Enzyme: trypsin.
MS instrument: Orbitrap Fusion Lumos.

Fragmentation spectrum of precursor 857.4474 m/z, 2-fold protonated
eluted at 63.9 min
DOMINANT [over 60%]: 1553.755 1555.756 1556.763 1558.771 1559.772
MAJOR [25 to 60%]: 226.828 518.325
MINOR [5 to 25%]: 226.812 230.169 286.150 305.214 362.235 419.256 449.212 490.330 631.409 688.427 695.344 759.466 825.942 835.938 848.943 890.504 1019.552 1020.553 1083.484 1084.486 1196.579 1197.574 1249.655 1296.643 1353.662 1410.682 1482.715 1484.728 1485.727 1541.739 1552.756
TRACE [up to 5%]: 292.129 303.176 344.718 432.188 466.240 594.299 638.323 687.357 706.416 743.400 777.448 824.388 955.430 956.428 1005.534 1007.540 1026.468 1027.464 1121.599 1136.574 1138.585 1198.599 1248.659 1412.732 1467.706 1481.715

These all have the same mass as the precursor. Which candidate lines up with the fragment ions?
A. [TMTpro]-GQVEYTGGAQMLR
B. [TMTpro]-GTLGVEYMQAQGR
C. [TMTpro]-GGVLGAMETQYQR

[TMTpro]-GGVLGAMETQYQR, candidate C. For the b and y ions, the match counts are 1 for A, 1 for B and 18 for C.

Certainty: 99%
Peaks accounted for: b3 (518.325), y5 (695.344), b6 (759.466), b4 (631.409), y9 isotope (1084.486), y9 (1083.484), b2 (419.256), a3 (490.330), y10 (1196.579), b1 (362.235), precursor-NH3^2 (848.943), b5 (688.427), b8 isotope (1020.553), cleaved tag (305.214), b7 (890.504), b8 (1019.552), y3-NH3 (449.212), y2-NH3 (286.150), b10 (1248.659), y8 isotope (1027.464), y6 (824.388), y2 (303.176), y8 (1026.468), y4 (594.299), y7 (955.430), y3 (466.240)